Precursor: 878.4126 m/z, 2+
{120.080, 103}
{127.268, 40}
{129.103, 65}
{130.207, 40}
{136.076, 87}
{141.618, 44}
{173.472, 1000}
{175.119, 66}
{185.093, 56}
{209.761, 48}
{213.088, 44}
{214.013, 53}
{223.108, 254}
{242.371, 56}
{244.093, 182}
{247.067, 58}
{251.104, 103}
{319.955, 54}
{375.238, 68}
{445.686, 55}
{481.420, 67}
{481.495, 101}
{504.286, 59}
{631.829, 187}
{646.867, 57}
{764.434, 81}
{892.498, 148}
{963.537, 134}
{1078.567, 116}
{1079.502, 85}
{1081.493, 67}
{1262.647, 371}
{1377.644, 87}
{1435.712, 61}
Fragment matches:
| m/z | ion |
|---|---|
| 120.080 | F immonium |
| 136.076 | Y immonium |
| 175.119 | y1 |
| 185.093 | int PS |
| 213.088 | int DP |
| 223.108 | a2 |
| 244.093 | int QD |
| 251.104 | b2 |
| 375.238 | y3 |
| 504.286 | y4 |
| 631.829 | y11++ |
| 764.434 | y6 |
| 892.498 | y7 |
| 963.537 | y8 |
| 1078.567 | y9 |
| 1262.647 | y11 |
Match: SYQDPSN[+0.9840]AQFLESIR, 99%
Precursor mass error: -0.3 ppm | Bonds covered: 9 of 14 | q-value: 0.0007 | Protein match: NSFL1 cofactor p47 (NSFL1C, Q9UNZ2) | Species: Homo sapiens | Precursor neutral mass: 1754.811 Da | Residues the ladder does not order: S1-Y2, Q3-D4, P5-S6, F10-L11, S13-I14

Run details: The sample material stems from Homo sapiens. Conditions of this sample: material: immortalized podocytes, streptavidin pulldown; treatment: BioID bait Cdc42; genotype: wild type. Proteins were proteolysed with trypsin. Instrument | Orbitrap Fusion.